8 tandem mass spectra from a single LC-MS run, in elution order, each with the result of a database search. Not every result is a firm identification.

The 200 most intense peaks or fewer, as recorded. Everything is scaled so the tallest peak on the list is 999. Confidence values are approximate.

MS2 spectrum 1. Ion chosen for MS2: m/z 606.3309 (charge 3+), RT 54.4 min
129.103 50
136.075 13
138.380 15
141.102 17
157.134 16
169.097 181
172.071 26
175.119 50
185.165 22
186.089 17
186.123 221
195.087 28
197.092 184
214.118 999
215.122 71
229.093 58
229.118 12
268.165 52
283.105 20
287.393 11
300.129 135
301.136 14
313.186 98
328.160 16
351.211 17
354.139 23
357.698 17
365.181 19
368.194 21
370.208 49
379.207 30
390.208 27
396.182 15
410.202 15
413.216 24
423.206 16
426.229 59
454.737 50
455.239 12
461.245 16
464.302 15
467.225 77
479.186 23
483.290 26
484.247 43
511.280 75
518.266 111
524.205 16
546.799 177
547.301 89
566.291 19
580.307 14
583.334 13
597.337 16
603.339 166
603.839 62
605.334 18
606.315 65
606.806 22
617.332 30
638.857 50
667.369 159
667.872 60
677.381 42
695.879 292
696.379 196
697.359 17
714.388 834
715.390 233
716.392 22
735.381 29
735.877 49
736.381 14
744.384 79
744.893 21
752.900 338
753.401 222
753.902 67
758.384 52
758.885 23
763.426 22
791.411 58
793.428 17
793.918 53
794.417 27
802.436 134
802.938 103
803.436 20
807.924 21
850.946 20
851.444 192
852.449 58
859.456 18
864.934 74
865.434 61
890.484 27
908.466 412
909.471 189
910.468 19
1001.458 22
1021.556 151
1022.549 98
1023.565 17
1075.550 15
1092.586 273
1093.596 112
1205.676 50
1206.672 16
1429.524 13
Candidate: VGGAQAIGALAYGTE[Methyl]SIPK (unlikely, 35%) or other (likely, 65%)
Fragment assignments: 908.47 [y8+] | 454.74 [y8++] | 1092.59 [y10+] | 546.80 [y10++] | 667.37 [y13++] | 802.44 [y16++] | 859.46 [y18++] | 214.12 [b3+] | 413.22 [b5+] | 484.25 [b6+] | 597.34 [b7+] | 1075.55 [y10-NH3+] | 793.43 [y16-H2O++] | 793.92 [y16-NH3++] | 850.95 [y18-NH3++] | 396.18 [b5-NH3+] | 467.23 [b6-NH3+] | 580.31 [b7-NH3+] | 129.10 [a2+] | 186.12 [a3+] | 313.19 [int(QAI)] | 328.16 [int(GAQA)] | 370.21 [int(QAIG)] | 136.08 [imm. Y] | 215.12 [b3+ iso1] | 455.24 [y8++ iso1] | 547.30 [y10++ iso1] | 667.87 [y13++ iso1] | 794.42 [y16-NH3++ iso1] | 802.94 [y16++ iso1] | 803.44 [y16++ iso2] | 909.47 [y8+ iso1] | 910.47 [y8+ iso2] | 1093.60 [y10+ iso1]

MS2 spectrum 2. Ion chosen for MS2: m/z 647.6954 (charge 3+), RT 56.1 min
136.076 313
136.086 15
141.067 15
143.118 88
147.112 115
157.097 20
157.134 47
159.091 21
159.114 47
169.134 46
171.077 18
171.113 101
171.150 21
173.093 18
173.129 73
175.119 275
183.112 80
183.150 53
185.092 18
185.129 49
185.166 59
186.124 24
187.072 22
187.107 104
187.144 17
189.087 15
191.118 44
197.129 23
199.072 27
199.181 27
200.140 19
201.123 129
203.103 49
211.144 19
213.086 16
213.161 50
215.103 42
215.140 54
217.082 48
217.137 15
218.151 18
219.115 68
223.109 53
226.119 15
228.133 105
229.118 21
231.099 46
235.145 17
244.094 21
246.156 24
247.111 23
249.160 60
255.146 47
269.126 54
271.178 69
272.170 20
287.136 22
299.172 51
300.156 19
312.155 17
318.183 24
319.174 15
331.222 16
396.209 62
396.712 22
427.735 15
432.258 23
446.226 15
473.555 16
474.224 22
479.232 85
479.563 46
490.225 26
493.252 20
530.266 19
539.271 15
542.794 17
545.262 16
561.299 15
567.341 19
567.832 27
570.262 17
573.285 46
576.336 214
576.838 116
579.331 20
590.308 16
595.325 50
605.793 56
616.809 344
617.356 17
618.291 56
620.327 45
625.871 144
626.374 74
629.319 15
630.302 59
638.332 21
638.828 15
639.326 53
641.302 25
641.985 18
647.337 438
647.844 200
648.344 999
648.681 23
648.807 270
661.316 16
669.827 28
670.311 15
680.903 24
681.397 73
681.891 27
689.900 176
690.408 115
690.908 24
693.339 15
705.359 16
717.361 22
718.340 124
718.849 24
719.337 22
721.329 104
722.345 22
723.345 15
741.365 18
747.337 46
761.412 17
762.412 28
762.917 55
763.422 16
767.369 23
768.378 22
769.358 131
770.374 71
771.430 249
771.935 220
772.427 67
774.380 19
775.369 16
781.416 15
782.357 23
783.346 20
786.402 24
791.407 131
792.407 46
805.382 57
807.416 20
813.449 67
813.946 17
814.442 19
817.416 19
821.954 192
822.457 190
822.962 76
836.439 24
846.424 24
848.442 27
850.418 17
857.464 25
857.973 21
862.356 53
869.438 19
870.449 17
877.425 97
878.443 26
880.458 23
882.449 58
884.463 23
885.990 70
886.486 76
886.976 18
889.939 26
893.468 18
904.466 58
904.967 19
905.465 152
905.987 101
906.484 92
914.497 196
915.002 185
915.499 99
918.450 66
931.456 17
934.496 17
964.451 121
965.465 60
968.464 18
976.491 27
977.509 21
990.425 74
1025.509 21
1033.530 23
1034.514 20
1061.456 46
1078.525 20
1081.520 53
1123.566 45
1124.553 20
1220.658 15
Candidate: IGGATYQVPIEVRPD[Methyl]RR (unlikely, 35%) or IGGATYQVPIE[Methyl]VRPDRR (unlikely, 20%) or IGGATYQVPIEVR[Methyl]PDRR (unlikely, 15%) or IGGATYQVPIEVRPDR[Methyl]R (unlikely, 15%) or other (unlikely, 15%)
Fragment assignments (best match): 175.12 [y1+] | 331.22 [y2+] | 576.34 [y9++] | 625.87 [y10++] | 689.90 [y11++] | 771.43 [y12++] | 821.95 [y13++] | 885.99 [y15++] | 914.50 [y16++] | 171.11 [b2+] | 228.13 [b3+] | 299.17 [b4+] | 617.36 [y10-NH3++] | 762.92 [y12-NH3++] | 813.45 [y13-NH3++] | 905.99 [y16-NH3++] | 143.12 [a2+] | 200.14 [a3+] | 271.18 [a4+] | 287.14 [int(GGAT)] | 136.08 [imm. Y] | 576.84 [y9++ iso1] | 626.37 [y10++ iso1] | 763.42 [y12-NH3++ iso1] | 771.94 [y12++ iso1] | 813.95 [y13-NH3++ iso1] | 814.44 [y13-NH3++ iso2] | 822.46 [y13++ iso1] | 822.96 [y13++ iso2] | 886.49 [y15++ iso1] | 906.48 [y16-NH3++ iso1] | 915.00 [y16++ iso1] | 915.50 [y16++ iso2]

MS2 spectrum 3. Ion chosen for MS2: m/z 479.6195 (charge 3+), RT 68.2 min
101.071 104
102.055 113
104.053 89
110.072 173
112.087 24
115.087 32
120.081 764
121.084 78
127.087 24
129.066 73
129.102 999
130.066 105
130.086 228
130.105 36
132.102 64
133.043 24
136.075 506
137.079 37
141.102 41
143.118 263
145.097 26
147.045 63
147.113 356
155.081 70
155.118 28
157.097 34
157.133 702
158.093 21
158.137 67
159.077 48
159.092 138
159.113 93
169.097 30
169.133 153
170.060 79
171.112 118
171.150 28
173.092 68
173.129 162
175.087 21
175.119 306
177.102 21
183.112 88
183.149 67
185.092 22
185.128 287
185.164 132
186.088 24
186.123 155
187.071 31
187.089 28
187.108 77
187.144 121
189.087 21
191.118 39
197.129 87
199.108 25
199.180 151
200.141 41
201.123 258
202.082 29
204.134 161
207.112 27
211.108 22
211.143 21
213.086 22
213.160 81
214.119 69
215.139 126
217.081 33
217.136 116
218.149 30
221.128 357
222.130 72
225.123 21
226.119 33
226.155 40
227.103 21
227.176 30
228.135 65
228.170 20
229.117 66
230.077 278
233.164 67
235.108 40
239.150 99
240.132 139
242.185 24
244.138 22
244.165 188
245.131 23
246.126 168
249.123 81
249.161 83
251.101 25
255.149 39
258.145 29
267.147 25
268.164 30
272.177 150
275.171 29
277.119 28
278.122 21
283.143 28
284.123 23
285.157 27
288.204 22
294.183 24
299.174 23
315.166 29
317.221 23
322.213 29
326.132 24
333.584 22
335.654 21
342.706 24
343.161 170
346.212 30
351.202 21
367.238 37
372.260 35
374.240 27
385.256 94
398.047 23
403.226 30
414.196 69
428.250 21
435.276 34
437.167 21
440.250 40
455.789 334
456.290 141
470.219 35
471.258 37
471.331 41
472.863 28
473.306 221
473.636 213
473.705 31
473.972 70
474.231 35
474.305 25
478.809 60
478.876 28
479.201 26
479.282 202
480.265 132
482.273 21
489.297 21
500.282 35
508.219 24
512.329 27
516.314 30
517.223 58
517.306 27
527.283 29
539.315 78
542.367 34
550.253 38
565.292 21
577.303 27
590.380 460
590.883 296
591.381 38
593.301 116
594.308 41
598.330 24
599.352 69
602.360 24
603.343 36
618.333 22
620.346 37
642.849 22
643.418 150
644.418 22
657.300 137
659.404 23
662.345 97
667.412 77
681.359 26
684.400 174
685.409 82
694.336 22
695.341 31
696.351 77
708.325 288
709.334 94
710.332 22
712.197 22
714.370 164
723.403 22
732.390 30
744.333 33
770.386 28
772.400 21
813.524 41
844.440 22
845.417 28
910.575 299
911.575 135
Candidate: no confident match

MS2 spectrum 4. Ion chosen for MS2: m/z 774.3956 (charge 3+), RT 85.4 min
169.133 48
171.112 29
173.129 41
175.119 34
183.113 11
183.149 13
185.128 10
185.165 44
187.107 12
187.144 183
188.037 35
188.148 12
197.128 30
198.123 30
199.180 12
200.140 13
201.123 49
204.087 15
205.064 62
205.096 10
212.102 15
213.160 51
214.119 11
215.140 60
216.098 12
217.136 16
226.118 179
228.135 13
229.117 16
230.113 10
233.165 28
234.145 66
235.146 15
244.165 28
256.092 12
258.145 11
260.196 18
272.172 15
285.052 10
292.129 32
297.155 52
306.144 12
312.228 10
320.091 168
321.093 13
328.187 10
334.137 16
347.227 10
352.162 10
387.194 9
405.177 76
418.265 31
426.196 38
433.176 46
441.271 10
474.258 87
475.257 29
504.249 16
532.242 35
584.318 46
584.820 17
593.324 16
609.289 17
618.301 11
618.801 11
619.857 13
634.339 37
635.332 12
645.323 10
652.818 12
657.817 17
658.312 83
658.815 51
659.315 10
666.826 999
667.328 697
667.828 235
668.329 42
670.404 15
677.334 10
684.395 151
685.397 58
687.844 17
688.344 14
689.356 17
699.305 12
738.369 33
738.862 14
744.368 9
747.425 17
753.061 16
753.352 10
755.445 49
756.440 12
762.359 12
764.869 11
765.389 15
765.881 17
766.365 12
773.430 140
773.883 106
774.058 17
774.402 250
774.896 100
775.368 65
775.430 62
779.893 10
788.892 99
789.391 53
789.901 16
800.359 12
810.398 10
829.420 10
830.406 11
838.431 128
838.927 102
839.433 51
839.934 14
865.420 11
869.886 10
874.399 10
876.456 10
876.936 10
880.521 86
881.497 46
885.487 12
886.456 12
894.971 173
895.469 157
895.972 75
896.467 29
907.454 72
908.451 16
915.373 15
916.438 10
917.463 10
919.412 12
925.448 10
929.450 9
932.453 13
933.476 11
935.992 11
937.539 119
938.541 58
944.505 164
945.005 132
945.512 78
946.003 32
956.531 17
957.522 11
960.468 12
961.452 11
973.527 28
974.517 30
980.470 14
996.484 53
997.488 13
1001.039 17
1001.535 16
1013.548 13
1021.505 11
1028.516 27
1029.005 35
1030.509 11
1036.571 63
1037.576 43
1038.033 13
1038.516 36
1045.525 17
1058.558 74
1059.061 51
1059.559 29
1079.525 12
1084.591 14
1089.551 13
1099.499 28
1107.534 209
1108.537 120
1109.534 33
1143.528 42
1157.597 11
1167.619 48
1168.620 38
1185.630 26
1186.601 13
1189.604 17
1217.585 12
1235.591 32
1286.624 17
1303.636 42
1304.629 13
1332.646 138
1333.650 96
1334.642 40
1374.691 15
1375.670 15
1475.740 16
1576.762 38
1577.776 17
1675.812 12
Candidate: GM[Oxidation]DIVIVTTANTDEEGRELLK as its M+1 isotope (confident, 99%)
Fragment assignments: 260.20 [y2+] | 187.14 [y3++] | 973.53 [y8+] | 1189.60 [y10+] | 1303.64 [y11+] | 1374.69 [y12+] | 687.84 [y12++] | 1475.74 [y13+] | 738.37 [y13++] | 1576.76 [y14+] | 788.89 [y14++] | 838.43 [y15++] | 894.97 [y16++] | 944.51 [y17++] | 1001.04 [y18++] | 1058.56 [y19++] | 205.06 [b2+] | 320.09 [b3+] | 433.18 [b4+] | 532.24 [b5+] | 645.32 [b6+] | 1286.62 [y11-NH3+] | 779.89 [y14-H2O++] | 829.42 [y15-H2O++] | 886.46 [y16-NH3++] | 935.99 [y17-NH3++] | 256.09 [b3-CH4SO+] | 1168.62 [b12-CH4SO+] | 405.18 [a4+] | 504.25 [a5+] | 774.06 [prec+++] | 312.23 [int(VIV)] | 328.19 [int(DIV)] | 441.27 [int(DIVI)] | 321.09 [b3+ iso1] | 688.34 [y12++ iso1] | 789.39 [y14++ iso1] | 838.93 [y15++ iso1] | 839.43 [y15++ iso2] | 839.93 [y15++ iso3] | 895.47 [y16++ iso1] | 895.97 [y16++ iso2] | 896.47 [y16++ iso3] | 945.01 [y17++ iso1] | 945.51 [y17++ iso2] | 1001.54 [y18++ iso1] | 1059.06 [y19++ iso1] | 1059.56 [y19++ iso2] | 1304.63 [y11+ iso1] | 1577.78 [y14+ iso1]

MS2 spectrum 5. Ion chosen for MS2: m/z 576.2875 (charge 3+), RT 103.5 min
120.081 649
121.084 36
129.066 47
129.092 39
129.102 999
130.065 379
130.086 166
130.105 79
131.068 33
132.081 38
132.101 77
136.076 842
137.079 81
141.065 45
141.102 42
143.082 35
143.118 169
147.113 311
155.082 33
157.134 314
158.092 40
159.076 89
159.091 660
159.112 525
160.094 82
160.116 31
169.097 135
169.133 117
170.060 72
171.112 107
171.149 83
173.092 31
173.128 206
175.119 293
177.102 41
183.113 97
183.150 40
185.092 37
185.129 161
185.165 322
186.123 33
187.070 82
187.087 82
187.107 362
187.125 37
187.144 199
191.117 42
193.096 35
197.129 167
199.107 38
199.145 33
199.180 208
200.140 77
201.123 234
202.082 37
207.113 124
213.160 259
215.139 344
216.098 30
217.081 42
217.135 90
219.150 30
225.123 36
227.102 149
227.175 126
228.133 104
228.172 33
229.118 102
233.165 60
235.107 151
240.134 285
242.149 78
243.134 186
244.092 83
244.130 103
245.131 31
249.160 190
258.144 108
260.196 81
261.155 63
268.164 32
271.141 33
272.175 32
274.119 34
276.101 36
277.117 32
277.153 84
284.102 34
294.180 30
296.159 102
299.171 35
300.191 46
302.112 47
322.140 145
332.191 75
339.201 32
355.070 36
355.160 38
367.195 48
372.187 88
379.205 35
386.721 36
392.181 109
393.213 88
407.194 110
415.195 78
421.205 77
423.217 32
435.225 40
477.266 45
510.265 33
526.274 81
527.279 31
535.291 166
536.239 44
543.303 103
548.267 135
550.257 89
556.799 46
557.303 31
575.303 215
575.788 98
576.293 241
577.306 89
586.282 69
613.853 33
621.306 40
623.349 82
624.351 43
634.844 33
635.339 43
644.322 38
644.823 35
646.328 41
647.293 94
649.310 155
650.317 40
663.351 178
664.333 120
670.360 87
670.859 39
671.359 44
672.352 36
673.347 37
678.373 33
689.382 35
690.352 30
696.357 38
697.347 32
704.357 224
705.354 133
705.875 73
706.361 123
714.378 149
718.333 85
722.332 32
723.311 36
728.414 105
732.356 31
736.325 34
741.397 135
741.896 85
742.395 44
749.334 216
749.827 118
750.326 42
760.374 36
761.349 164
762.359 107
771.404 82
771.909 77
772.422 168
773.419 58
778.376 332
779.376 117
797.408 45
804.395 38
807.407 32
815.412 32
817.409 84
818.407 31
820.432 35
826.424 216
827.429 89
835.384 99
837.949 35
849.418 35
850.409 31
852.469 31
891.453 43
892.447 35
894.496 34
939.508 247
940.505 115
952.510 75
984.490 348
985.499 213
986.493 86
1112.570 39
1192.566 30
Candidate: VSAYIDWINEKM[Oxidation]QL as its M+1 isotope (confident, 99%)
Fragment assignments: 132.10 [y1+] | 407.19 [y3+] | 535.29 [y4+] | 664.33 [y5+] | 778.38 [y6+] | 891.45 [y7+] | 1192.57 [y9+] | 187.11 [b2+] | 258.14 [b3+] | 421.21 [b4+] | 649.31 [b6+] | 835.38 [b7+] | 242.15 [y2-H2O+] | 243.13 [y2-NH3+] | 646.33 [y5-H2O+] | 647.29 [y5-NH3+] | 714.38 [y6-CH4SO+] | 760.37 [y6-H2O+] | 761.35 [y6-NH3+] | 644.32 [y10-H2O++] | 169.10 [b2-H2O+] | 240.13 [b3-H2O+] | 159.11 [a2+] | 393.21 [a4+] | 322.14 [int(SAY)] | 372.19 [int(NEK)] | 392.18 [int(YID)] | 415.20 [int(IDW)] | 435.23 [int(SAYI)] | 136.08 [imm. Y] | 159.09 [imm. W] | 137.08 [imm. Y iso1] | 160.09 [imm. W iso1] | 160.12 [a2+ iso1] | 644.82 [y10-H2O++ iso1] | 650.32 [b6+ iso1] | 762.36 [y6-NH3+ iso1] | 779.38 [y6+ iso1]

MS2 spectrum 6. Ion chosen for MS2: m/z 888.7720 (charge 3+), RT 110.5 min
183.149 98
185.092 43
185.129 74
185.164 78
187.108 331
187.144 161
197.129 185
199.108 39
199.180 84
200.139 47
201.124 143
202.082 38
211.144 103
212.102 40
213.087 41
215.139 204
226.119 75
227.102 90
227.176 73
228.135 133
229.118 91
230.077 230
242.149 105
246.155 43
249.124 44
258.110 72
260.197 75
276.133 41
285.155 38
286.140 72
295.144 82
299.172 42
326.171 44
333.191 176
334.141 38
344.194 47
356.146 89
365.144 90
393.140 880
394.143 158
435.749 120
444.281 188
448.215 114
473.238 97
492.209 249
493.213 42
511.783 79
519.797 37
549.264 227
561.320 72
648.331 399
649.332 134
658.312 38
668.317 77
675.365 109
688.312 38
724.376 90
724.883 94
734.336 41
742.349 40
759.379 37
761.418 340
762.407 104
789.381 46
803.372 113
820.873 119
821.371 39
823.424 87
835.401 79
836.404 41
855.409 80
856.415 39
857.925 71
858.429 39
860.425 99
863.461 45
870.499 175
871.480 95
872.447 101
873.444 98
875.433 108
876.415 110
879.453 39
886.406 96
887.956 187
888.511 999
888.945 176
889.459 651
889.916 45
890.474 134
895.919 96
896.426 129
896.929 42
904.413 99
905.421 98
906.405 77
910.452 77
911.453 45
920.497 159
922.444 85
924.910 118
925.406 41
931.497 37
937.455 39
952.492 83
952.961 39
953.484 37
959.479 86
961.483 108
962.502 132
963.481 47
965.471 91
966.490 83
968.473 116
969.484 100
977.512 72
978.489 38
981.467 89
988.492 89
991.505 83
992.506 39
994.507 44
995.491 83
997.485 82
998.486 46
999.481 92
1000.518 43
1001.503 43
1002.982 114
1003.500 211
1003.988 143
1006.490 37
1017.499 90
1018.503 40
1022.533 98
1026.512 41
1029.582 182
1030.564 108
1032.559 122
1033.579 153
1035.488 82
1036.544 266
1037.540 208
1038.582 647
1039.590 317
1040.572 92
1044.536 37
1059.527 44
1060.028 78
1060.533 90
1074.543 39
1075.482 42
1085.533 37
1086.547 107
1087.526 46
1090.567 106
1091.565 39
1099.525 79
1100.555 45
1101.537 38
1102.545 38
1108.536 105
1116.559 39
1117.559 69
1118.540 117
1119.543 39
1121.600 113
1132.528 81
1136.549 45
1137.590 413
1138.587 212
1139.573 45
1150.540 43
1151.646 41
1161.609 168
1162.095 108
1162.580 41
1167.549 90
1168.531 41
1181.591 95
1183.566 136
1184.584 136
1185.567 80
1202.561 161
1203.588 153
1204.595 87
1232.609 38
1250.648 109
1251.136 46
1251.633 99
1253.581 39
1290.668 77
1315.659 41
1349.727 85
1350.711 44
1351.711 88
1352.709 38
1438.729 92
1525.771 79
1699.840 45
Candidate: NDYVPVFESSSSTLTFQIVTDSAR as its M+1 isotope (confident, 99%)
Fragment assignments: 246.16 [y2+] | 333.19 [y3+] | 448.22 [y4+] | 549.26 [y5+] | 648.33 [y6+] | 761.42 [y7+] | 1036.54 [y9+] | 1137.59 [y10+] | 1351.71 [y12+] | 1525.77 [y14+] | 1699.84 [y16+] | 988.49 [y18++] | 1086.55 [y20++] | 230.08 [b2+] | 393.14 [b3+] | 492.21 [b4+] | 835.40 [b7+] | 872.45 [y8-NH3+] | 202.08 [a2+] | 365.14 [a3+] | 344.19 [int(PVF)] | 473.24 [int(PVFE)] | 394.14 [b3+ iso1] | 493.21 [b4+ iso1] | 649.33 [y6+ iso1] | 836.40 [b7+ iso1] | 873.44 [y8-NH3+ iso1] | 1037.54 [y9+ iso1] | 1138.59 [y10+ iso1] | 1352.71 [y12+ iso1]

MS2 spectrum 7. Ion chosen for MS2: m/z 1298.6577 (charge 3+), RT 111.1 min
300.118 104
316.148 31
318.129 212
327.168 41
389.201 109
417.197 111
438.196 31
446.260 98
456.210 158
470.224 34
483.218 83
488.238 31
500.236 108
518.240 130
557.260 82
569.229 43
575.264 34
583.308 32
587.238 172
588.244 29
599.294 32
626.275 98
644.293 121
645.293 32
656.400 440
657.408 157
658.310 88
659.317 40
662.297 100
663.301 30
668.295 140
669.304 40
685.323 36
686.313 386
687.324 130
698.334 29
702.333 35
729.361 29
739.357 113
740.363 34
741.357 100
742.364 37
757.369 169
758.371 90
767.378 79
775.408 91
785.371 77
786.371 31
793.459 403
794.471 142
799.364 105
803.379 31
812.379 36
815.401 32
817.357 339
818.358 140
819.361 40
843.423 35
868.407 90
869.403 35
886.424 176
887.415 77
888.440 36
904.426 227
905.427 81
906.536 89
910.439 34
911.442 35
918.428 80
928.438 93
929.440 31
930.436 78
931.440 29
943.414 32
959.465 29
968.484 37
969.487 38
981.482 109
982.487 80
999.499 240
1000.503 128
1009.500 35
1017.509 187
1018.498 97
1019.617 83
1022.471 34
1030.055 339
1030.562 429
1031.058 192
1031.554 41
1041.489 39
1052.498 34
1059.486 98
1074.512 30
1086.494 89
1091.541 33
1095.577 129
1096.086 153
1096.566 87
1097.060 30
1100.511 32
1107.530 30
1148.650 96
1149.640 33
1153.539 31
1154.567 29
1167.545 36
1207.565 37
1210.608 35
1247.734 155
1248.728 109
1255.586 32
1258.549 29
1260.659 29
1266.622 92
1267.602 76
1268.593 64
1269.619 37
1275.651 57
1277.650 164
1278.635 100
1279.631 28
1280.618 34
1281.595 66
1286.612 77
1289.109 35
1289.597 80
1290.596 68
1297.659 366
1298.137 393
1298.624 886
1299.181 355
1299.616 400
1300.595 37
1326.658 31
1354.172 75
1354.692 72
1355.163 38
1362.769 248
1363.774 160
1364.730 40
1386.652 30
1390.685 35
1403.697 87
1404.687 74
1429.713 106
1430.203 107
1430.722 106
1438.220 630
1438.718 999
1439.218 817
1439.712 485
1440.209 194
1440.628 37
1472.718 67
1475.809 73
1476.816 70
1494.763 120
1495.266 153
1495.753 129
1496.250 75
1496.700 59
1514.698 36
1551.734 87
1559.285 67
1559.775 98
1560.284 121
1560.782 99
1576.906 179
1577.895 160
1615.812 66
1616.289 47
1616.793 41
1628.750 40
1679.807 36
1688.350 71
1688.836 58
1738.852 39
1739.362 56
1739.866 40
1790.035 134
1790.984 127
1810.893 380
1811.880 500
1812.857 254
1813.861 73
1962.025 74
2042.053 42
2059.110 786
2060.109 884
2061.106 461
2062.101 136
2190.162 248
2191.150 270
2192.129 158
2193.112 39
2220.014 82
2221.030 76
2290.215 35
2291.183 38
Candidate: TTDVTGSIELPAGTEMVMPGDNVTIDVELIHPIAVEK as its M+2 isotope (confident, 99%)
Fragment assignments: 446.26 [y4+] | 656.40 [y6+] | 793.46 [y7+] | 906.54 [y8+] | 1019.62 [y9+] | 1148.65 [y10+] | 1247.73 [y11+] | 1362.77 [y12+] | 1576.91 [y14+] | 1790.04 [y16+] | 1962.03 [y18+] | 2059.11 [y19+] | 1030.06 [y19++] | 2190.16 [y20+] | 1095.58 [y20++] | 1210.61 [y22++] | 1354.17 [y25++] | 1438.22 [y27++] | 1494.76 [y28++] | 1559.29 [y29++] | 1615.81 [y30++] | 318.13 [b3+] | 417.20 [b4+] | 518.24 [b5+] | 575.26 [b6+] | 662.30 [b7+] | 904.43 [b9+] | 1017.51 [b10+] | 1472.72 [b15+] | 2042.05 [y19-NH3+] | 1266.62 [y23-NH3++] | 1429.71 [y27-NH3++] | 300.12 [b3-H2O+] | 500.24 [b5-H2O+] | 557.26 [b6-H2O+] | 644.29 [b7-H2O+] | 757.37 [b8-H2O+] | 886.42 [b9-H2O+] | 999.50 [b10-H2O+] | 1096.57 [b11-H2O+] | 389.20 [a4+] | 316.15 [int(TDV)] | 327.17 [int(PAGT)] | 456.21 [int(PAGTE)] | 483.22 [int(PGDNV)] | 645.29 [b7-H2O+ iso1] | 657.41 [y6+ iso1] | 663.30 [b7+ iso1] | 758.37 [b8-H2O+ iso1] | 905.43 [b9+ iso1] | 1000.50 [b10-H2O+ iso1] | 1030.56 [y19++ iso1] | 1031.06 [y19++ iso2] | 1031.55 [y19++ iso3] | 1096.09 [y20++ iso1] | 1248.73 [y11+ iso1] | 1363.77 [y12+ iso1] | 1430.20 [y27-NH3++ iso1] | 1438.72 [y27++ iso1] | 1439.22 [y27++ iso2] | 1439.71 [y27++ iso3] | 1495.27 [y28++ iso1] | 1559.78 [y29++ iso1] | 1560.28 [y29++ iso2] | 1560.78 [y29++ iso3] | 2060.11 [y19+ iso1] | 2061.11 [y19+ iso2] | 2062.10 [y19+ iso3] | 2191.15 [y20+ iso1]

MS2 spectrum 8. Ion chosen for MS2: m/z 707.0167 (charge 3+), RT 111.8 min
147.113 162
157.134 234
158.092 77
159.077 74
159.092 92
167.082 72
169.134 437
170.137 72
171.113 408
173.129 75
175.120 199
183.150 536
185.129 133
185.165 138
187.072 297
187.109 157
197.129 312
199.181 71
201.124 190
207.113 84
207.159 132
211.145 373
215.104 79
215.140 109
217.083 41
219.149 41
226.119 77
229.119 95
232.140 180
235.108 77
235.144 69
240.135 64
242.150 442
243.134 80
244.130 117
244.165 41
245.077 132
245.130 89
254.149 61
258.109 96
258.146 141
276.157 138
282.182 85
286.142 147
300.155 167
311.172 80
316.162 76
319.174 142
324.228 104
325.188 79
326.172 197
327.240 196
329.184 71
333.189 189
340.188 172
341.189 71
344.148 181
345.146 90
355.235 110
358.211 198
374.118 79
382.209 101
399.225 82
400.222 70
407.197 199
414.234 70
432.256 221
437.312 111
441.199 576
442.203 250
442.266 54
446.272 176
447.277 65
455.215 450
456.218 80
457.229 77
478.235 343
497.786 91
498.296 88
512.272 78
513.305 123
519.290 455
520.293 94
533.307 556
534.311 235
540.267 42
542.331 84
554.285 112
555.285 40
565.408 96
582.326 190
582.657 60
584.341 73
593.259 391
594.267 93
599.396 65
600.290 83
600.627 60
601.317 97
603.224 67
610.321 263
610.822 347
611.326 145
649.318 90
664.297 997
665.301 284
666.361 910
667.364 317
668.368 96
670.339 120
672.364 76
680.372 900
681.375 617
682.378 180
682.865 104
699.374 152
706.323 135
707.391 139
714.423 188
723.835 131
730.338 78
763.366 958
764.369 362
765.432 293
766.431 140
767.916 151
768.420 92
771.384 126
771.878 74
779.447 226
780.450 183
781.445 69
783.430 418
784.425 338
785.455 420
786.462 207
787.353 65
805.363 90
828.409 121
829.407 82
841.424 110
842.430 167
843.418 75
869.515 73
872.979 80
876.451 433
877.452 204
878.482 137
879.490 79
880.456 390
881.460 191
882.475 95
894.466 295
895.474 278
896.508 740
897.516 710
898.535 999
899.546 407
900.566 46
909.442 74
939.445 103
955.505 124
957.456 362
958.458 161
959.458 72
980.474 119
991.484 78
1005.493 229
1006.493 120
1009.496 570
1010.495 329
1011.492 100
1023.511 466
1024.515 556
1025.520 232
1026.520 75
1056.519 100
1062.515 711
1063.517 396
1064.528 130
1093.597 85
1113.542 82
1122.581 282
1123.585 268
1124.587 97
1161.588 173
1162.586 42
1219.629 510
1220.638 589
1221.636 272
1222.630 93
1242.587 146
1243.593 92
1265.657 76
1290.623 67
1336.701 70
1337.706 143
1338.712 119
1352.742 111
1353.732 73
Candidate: no peptide assigned

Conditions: Digestion: trypsin.